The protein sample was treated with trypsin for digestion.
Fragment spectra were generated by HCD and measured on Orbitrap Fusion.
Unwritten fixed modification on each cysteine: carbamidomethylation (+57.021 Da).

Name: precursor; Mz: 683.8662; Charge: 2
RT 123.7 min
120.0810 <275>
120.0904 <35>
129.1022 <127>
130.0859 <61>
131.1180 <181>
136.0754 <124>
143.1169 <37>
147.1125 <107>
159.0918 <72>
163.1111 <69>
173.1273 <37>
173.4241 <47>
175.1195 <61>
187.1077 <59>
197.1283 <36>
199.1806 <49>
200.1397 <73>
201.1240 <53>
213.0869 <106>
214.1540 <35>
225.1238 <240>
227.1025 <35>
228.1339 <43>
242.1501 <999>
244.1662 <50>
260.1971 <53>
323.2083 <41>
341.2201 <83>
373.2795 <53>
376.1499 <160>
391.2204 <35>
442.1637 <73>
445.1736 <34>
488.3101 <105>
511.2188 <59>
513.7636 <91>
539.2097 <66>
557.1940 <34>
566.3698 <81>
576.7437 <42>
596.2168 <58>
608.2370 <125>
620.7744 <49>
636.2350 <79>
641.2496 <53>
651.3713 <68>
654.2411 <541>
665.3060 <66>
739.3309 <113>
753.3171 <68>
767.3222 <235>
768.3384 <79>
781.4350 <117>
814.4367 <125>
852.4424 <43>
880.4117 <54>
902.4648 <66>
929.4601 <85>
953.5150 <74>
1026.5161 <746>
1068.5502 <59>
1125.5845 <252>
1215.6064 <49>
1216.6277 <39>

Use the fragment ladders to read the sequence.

The precursor has m/z 683.8662 and charge 2+, which gives a neutral mass of 1365.718 Da.

The y ions, taken from the C-terminus, build up from water plus a proton (19.018):
y1 147.1125: +128.0947 = K
y2 260.1971: +113.0846 = L/I
y3 373.2795: +113.0824 = L/I
y4 488.3101: +115.0306 = D
y5 651.3713: +163.0612 = Y
y6 814.4367: +163.0654 = Y
y7 929.4601: +115.0234 = D
y8 1026.5161: +97.0560 = P
y9 1125.5845: +99.0684 = V
From: last y ion; to: whole peptide (MH+); difference: 241.14 = a gap that fits L/I + Q (order open)

We read the b series from the N-terminus, starting from a proton (1.007):
b2 242.1501: +241.1428 = a gap that fits L/I + Q (order open)
b3 341.2201: +99.0700 = V

Reading, N- to C-terminus: [241.1428 Da]VPDYYDLLK (unresolved stretches are given as masses). L stands for leucine or isoleucine, which have the same mass.

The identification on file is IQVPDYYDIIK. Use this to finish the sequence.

IQ weighs 241.143, for the gap of 241.1428.
Total: 1365.718 Da calculated, 1365.718 Da from the precursor.

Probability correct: 0.99
Fragment annotation: 242.1501 -> b2; 1026.5161 -> y8; 654.2411 -> internal-PDYYD; 1125.5845 -> y9; 225.1238 -> b2-NH3; 767.3222 -> internal-PDYYDI; 376.1499 -> internal-PDY; 129.1022 -> y1-H2O; 814.4367 -> y6; 136.0754 -> imm(Y); 147.1125 -> y1; 213.0869 -> internal-PD; 488.3101 -> y4; 513.7636 -> y8²⁺; 929.4601 -> y7; 341.2201 -> b3; 442.1637 -> internal-DYY; 200.1397 -> internal-QV-CO; 651.3713 -> y5; 130.0859 -> y1-NH3; 260.1971 -> y2; 373.2795 -> y3; 228.1339 -> internal-QV; 323.2083 -> b3-H2O; 197.1283 -> internal-VP; 214.1540 -> a2